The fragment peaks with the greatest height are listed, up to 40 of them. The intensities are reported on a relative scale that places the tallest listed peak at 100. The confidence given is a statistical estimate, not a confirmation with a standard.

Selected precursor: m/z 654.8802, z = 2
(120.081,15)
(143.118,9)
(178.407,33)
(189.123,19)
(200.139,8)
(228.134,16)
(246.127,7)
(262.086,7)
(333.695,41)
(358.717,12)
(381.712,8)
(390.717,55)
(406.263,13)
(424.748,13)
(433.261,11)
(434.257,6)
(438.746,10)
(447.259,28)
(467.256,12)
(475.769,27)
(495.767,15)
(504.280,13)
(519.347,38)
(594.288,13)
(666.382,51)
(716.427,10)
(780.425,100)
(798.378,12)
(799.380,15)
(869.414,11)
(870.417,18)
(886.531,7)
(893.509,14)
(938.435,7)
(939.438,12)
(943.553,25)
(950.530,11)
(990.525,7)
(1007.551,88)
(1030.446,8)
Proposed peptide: (tmtpro)-TLM(ox)NLGGLAV (prob. 99%)
Formula: C51[13C]7H102N12[15N]2O17S
Calculated monoisotopic mass: 1307.7444 Da
Error: +1.1 ppm
Explained intensity: 50%
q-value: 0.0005
From protein: Transgelin-2 (TAGLN2, P37802)
Residues: 128-137
Measured neutral mass: 1307.746 Da
Order taken from the database: A9-V10
Fragment assignments:
- b4, 780.425
- b7, 1007.551
- b3, 666.382
- b2, 519.347
- b7-CH4SO, 943.553
- y2, 189.123
- int NL, 228.134
- b5, 893.509
- b1, 406.263
- b6, 950.530
- b4-CH4SO, 716.427
- int NL-CO, 200.139
- b6-CH4SO, 886.531
- int M(ox)N, 262.086
- b7-NH3, 990.525

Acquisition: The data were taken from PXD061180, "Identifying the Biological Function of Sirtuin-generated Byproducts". Organism(s): Homo sapiens. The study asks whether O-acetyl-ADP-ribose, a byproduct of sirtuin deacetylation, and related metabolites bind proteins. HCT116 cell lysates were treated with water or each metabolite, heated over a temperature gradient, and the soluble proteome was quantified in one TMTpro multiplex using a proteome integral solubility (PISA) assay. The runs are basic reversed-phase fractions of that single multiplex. Recorded for this sample: strain: HCT116; material: cell lysate; extract: soluble fraction after 48-58 °C heat gradient; multiplexed treatments: water control, O-acetyl-ADP-ribose, ADP-ribose, nicotinamide, NAD, AMP (1 mM each). Digestion: trypsin. Instrument used: Orbitrap Fusion Lumos. Fragmentation used: HCD.